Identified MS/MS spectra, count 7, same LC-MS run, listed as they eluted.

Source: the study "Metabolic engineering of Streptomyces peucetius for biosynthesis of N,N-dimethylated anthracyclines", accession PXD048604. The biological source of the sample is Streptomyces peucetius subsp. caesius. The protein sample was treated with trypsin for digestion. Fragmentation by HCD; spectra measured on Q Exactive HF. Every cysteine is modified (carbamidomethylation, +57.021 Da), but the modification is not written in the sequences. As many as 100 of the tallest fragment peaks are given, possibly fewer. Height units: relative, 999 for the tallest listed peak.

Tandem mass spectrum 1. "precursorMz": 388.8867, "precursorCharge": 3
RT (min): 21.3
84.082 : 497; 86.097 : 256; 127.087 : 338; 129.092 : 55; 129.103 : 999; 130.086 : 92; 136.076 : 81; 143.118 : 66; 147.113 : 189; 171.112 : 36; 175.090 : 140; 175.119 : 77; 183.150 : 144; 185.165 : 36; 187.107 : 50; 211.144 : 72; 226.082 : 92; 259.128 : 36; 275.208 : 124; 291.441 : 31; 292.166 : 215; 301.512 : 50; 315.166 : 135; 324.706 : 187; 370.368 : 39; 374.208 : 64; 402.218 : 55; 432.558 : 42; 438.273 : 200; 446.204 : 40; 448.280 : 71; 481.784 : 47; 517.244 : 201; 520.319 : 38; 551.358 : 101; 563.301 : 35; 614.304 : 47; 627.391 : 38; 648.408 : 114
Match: AMKADPLYKK, 99%
Share of listed intensity explained: 70% | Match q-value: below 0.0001 | Stretches of unproven order: A1-M2, K3-A4
Matched peaks:
ion	m/z
y1	147.11
y2	275.21
y3	438.27
y4	551.36
y5	648.41
y5(2+)	324.71
y8(2+)	481.78
b4	402.22
b5	517.24
b5(2+)	259.13
b6	614.30
y1-H2O	129.10
y1-NH3	130.09
a2	175.09
int(KAD)	315.17
int(PLY)	374.21
immonium K-NH3	84.08
immonium L/I	86.10
immonium Y	136.08

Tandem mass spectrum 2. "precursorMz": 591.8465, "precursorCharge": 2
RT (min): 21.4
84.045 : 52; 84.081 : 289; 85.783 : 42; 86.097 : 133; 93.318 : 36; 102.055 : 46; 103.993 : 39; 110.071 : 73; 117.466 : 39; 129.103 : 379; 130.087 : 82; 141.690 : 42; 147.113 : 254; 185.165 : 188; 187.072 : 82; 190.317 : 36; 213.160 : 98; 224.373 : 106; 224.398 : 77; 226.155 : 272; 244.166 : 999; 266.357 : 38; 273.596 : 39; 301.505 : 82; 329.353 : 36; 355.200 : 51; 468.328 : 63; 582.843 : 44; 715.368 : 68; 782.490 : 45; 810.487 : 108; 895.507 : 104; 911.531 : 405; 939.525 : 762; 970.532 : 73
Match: VIVRPSGTEPK, 99%
Share of listed intensity explained: 84% | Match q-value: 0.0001 | Stretches of unproven order: V1-I2, V3-R4, P5-T8
Matched peaks:
ion	m/z
y1	147.11
y2	244.17
y7	715.37
y9	970.53
b2	213.16
b4	468.33
b8	810.49
b9	939.53
y1-H2O	129.10
y1-NH3	130.09
y2-H2O	226.16
y3-H2O	355.20
a2	185.17
a8	782.49
a9	911.53
precursor-H2O(2+)	582.84
immonium E-H2O	84.05
immonium K-NH3	84.08
immonium L/I	86.10
immonium E	102.06

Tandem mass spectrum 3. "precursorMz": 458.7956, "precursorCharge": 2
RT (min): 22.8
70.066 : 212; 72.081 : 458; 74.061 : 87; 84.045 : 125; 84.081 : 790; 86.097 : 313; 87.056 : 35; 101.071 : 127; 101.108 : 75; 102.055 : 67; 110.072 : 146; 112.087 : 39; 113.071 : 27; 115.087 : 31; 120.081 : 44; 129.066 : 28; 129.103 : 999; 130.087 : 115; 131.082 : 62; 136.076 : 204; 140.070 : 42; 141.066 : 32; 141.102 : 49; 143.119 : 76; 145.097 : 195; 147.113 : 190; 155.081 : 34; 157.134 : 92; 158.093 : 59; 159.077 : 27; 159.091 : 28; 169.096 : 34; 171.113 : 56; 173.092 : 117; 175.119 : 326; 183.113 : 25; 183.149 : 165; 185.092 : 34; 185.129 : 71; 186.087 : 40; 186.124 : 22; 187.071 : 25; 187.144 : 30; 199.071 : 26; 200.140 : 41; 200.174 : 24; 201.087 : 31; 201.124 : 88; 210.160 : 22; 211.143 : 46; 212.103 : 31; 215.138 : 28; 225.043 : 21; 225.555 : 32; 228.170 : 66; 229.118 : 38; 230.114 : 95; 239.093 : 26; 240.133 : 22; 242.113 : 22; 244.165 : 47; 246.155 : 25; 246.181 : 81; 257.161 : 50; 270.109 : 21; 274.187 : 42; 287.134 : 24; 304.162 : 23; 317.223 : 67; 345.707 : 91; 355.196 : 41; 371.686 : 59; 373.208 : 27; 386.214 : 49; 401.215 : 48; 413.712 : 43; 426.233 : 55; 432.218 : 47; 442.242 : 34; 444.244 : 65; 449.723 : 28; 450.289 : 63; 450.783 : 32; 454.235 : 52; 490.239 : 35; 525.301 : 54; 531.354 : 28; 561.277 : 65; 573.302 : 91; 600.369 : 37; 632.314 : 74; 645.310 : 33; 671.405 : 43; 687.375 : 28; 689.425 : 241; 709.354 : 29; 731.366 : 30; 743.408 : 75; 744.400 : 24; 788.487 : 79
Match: KVSATIAVK, 99%
Share of listed intensity explained: 45% | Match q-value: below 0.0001 | Stretches of unproven order: S3-A4, T5-I6
Matched peaks:
ion	m/z
y1	147.11
y2	246.18
y3	317.22
y5	531.35
y7	689.43
y8	788.49
b2	228.17
b6	600.37
b7	671.41
y1-H2O	129.10
y1-NH3	130.09
b2-H2O	210.16
b2-NH3	211.14
a1	101.11
a2	200.17
precursor-NH3(2+)	450.29
int(SATI)	373.21
immonium V	72.08
immonium T	74.06
immonium K-NH3	84.08
immonium L/I	86.10

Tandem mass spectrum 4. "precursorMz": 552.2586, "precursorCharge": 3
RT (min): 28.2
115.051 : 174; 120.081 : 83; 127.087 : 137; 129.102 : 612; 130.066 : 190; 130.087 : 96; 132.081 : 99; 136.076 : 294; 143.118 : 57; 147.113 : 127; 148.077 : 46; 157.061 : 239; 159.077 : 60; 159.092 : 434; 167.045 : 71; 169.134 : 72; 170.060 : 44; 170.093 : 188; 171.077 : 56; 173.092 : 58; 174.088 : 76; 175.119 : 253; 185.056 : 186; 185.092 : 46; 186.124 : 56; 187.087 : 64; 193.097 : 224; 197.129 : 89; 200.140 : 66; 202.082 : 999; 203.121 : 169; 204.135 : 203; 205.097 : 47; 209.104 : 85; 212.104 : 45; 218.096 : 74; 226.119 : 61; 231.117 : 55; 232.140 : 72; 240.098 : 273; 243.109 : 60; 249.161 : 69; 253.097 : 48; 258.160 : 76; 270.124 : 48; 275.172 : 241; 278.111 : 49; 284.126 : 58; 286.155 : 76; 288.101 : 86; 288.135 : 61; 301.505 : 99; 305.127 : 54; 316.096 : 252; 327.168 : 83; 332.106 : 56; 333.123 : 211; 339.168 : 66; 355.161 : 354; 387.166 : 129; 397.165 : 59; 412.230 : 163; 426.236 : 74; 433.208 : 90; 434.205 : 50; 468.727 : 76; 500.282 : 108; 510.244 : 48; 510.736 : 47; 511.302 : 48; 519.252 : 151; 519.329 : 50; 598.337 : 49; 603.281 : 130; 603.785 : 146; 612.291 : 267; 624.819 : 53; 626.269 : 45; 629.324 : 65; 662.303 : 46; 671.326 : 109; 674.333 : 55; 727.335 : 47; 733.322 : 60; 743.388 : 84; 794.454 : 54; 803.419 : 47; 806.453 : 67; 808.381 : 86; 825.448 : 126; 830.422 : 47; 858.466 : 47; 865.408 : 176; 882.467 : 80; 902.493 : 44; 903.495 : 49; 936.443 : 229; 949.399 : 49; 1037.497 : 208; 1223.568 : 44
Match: SNMVWTAGHCVHAGK, 99%
Share of listed intensity explained: 52% | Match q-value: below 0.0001 | Stretches of unproven order: S1-N2
Matched peaks:
ion	m/z
y1	147.11
y2	204.14
y3	275.17
y4	412.23
y5	511.30
y6	671.33
y7	808.38
y8	865.41
y8(2+)	433.21
y9	936.44
y9(2+)	468.73
y10	1037.50
y10(2+)	519.25
y11	1223.57
y11(2+)	612.29
b2	202.08
b3	333.12
y1-H2O	129.10
y1-NH3	130.09
y2-H2O	186.12
y10-H2O(2+)	510.24
y10-NH3(2+)	510.74
y11-H2O(2+)	603.28
y11-NH3(2+)	603.79
b2-NH3	185.06
b3-NH3	316.10
a2	174.09
a3	305.13
int(TA)	173.09
int(MV-CO)	203.12
int(HA)	209.10
int(MV)	231.12
int(VW-CO)	258.16
int(WT-H2O)	270.12
int(VW)	286.16
int(WT)	288.14
int(HCV)	397.17
immonium W	159.09

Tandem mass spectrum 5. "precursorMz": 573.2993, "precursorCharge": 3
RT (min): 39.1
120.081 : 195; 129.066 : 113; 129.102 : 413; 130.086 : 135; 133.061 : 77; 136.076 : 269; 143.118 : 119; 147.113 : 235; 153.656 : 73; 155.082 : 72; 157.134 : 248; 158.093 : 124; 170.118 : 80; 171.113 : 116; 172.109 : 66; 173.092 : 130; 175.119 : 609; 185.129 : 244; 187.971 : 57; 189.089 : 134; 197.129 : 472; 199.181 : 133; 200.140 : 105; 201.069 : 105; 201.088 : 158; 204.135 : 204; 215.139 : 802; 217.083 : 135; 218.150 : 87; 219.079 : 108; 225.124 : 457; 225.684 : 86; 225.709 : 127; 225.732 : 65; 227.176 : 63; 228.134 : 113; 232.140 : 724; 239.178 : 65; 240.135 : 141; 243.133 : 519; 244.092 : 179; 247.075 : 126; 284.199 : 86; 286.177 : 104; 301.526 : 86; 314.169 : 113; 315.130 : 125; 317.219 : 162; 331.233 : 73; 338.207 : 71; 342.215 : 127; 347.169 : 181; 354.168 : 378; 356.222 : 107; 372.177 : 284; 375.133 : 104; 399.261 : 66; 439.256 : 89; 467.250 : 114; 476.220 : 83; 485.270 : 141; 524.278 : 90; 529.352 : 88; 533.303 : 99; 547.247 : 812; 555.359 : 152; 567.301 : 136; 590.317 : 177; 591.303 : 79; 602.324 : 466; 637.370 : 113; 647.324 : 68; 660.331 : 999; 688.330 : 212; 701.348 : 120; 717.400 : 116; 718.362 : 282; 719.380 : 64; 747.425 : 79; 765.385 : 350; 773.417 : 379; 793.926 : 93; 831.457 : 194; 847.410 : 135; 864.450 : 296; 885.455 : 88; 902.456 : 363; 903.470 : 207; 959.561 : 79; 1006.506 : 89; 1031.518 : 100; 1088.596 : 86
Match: MDQAALEKLQSGELGK, 90%
Share of listed intensity explained: 14% | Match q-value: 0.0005 | Stretches of unproven order: A4-L6, L9-Q10, S11-E13
Matched peaks:
ion	m/z
y1	147.11
y2	204.14
y3	317.22
y6	590.32
y8	831.46
y9	959.56
y10	1088.60
y15(2+)	793.93
b2	247.08
b3	375.13
b13(2+)	701.35
y1-H2O	129.10
y1-NH3	130.09
y5-H2O	485.27
a2	219.08
precursor-H2O(3+)	567.30
Apparently also in the isolation window: ELEIIAEDGR (2+), giving y1 175.12, y2 232.14, b2 243.13, y3 347.17, b3 372.18, y5 547.25, y6 660.33, y7 773.42, y8 902.46

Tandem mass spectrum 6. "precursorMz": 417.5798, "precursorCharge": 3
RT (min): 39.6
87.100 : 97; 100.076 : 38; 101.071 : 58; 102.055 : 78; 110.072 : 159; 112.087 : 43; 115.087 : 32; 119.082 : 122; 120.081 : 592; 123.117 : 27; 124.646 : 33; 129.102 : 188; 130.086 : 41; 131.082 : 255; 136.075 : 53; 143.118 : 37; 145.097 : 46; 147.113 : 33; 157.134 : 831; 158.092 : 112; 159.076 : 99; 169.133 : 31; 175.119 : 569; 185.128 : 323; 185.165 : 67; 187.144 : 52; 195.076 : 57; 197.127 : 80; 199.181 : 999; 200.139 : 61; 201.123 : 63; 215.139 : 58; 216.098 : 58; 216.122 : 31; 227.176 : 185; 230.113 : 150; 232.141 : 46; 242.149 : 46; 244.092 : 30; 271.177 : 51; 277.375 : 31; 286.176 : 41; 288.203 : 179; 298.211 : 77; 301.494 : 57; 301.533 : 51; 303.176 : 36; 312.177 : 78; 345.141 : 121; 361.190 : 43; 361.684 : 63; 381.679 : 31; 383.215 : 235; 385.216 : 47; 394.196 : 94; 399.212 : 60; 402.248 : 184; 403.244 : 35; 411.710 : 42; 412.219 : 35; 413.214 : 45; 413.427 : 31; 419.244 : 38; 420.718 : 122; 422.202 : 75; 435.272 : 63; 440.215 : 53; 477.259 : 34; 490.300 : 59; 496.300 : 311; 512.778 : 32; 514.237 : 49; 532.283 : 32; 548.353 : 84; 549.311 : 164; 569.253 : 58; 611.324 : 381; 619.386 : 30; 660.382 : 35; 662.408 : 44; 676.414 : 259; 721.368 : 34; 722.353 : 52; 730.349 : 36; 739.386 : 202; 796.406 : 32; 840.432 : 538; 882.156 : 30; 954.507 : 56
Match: LIAITQDLAHR, 99%
Share of listed intensity explained: 58% | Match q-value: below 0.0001 | Stretches of unproven order: none
Matched peaks:
ion	m/z
y1	175.12
y2	312.18
y3	383.22
y4	496.30
y5	611.32
y6	739.39
y7	840.43
y7(2+)	420.72
y8(2+)	477.26
y9(2+)	512.78
b2	227.18
b3	298.21
y1-NH3	158.09
y6-H2O	721.37
y6-NH3	722.35
y6-H2O(2+)	361.19
y6-NH3(2+)	361.68
y7-H2O(2+)	411.71
a2	199.18
int(IA-CO)	157.13
int(IA)	185.13
int(IT-CO)	187.14
int(IT-H2O)	197.13
int(IT)	215.14
int(QD-CO)	216.10
int(TQ)	230.11
int(QD)	244.09
int(AIT)	286.18
int(TQD)	345.14
immonium Q	101.07
immonium H	110.07
immonium R-NH3	112.09

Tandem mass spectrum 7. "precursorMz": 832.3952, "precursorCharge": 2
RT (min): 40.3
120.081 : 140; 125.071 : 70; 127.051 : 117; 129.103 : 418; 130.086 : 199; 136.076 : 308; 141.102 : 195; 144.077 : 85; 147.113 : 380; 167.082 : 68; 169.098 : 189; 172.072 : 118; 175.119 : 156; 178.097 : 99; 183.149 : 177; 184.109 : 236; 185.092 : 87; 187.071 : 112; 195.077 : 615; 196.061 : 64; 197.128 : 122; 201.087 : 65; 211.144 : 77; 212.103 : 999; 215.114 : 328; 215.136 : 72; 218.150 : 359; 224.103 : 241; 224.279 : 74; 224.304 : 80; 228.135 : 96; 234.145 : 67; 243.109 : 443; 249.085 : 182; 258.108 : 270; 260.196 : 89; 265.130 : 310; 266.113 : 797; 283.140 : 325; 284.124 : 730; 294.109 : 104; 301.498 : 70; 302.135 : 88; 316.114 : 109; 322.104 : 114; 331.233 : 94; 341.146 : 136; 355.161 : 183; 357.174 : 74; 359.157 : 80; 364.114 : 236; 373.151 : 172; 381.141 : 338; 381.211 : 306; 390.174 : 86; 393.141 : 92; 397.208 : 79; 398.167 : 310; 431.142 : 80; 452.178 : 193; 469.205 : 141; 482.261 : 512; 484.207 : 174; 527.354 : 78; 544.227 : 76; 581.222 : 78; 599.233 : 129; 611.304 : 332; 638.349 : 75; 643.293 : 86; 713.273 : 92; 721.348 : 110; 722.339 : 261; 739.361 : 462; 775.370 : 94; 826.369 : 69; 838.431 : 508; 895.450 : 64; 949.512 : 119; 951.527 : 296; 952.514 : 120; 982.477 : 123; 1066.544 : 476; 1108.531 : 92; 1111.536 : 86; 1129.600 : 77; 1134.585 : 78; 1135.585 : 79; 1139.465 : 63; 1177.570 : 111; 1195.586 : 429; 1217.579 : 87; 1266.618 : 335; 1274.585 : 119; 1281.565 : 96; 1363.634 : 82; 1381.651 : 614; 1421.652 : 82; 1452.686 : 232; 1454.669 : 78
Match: NPADAEDLVQETYAK, 99%
Share of listed intensity explained: 69% | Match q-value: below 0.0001 | Stretches of unproven order: none
Matched peaks:
ion	m/z
y1	147.11
y2	218.15
y3	381.21
y4	482.26
y5	611.30
y6	739.36
y7	838.43
y9	1066.54
y10	1195.59
y11	1266.62
y12	1381.65
y13	1452.69
y14(2+)	775.37
b2	212.10
b3	283.14
b4	398.17
b5	469.21
b7	713.27
y1-H2O	129.10
y1-NH3	130.09
y6-H2O	721.35
y6-NH3	722.34
y10-H2O	1177.57
y12-H2O	1363.63
b2-NH3	195.08
b3-H2O	265.13
b3-NH3	266.11
b4-NH3	381.14
b5-NH3	452.18
b6-NH3	581.22
a2	184.11
int(PA-CO)	141.10
int(PA)	169.10
int(AD)	187.07
int(AE)	201.09
int(VQ)	228.14
int(QE)	258.11
int(PAD)	284.12
int(DAE)	316.11
int(QET-H2O)	341.15
int(PADA)	355.16
int(VQE)	357.17
int(QET)	359.16
int(DAED)	431.14
int(PADAE)	484.21
int(PADAED)	599.23
immonium Y	136.08